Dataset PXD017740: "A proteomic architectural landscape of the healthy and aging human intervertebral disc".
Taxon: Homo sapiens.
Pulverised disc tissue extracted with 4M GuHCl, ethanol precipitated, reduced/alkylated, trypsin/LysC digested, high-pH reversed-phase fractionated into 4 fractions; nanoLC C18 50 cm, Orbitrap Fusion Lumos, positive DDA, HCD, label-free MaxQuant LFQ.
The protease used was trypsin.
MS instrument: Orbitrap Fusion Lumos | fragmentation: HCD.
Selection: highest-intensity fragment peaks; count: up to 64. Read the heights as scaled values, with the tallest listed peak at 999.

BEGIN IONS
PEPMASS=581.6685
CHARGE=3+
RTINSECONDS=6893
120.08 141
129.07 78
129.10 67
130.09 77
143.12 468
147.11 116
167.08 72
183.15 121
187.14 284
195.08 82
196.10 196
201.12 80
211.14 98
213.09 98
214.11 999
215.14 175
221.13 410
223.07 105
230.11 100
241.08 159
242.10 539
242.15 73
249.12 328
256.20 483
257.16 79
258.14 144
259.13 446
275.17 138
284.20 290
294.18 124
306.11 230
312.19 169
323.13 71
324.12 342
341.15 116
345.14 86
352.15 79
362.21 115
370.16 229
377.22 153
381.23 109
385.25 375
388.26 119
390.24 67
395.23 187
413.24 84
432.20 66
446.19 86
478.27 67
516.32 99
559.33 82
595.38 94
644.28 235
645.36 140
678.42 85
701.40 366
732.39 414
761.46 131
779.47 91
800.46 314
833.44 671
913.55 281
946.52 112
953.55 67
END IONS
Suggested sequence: [+57.0215]-LLTPITTLTSEQIQK 70%
Assignments:
mz,ion
147.11,y1
275.17,y2
388.26,y3
516.32,y4
645.36,y5
732.39,y6
833.44,y7
946.52,y8
284.20,b2
385.25,b3
595.38,b5
129.10,y1-H2O
130.09,y1-NH3
257.16,y2-H2O
258.14,y2-NH3
678.42,b6-H2O
779.47,b7-H2O
143.12,a1
256.20,a2
294.18,internal LTP-H2O
312.19,internal LTP
345.14,internal SEQ
413.24,internal TPIT
446.19,internal TSEQ